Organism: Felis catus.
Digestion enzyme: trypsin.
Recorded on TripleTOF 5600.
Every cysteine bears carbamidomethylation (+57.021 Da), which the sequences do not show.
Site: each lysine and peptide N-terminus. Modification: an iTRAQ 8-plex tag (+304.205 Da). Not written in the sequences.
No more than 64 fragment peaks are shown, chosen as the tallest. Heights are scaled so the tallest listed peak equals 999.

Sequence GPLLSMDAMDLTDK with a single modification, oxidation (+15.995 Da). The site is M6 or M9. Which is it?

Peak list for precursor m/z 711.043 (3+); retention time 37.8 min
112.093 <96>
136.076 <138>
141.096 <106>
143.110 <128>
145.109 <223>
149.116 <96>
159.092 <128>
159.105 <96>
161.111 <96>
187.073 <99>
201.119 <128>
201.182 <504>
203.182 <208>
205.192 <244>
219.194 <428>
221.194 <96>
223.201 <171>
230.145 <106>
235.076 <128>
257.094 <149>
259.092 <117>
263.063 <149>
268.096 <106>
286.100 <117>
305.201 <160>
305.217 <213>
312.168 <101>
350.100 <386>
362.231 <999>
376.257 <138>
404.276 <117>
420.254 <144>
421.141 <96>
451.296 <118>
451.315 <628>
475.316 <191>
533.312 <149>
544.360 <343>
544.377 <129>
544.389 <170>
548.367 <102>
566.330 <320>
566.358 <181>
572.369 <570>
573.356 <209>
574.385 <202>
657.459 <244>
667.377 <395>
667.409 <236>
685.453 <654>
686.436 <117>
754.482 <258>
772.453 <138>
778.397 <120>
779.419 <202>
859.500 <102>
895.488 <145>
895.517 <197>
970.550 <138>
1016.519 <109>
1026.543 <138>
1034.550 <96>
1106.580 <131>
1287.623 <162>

Take y6 at 1026.543 and b7 at 1034.550: this evidence fits M6 and not M9. The site turns out to be M6: GPLLSM[+15.9949]DAMDLTDK.

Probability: 0.98
Fragment annotation: 451.32 [y1], 895.52 [y5], 1026.54 [y6], 362.23 [b1], 572.37 [b3], 685.45 [b4], 1034.55 [b7], 754.48 [b5-H2O], 970.55 [b7-CH4SO], 1016.52 [b7-H2O], 544.38 [a3], 657.46 [a4], 350.10 [int. SM[+15.9949]D]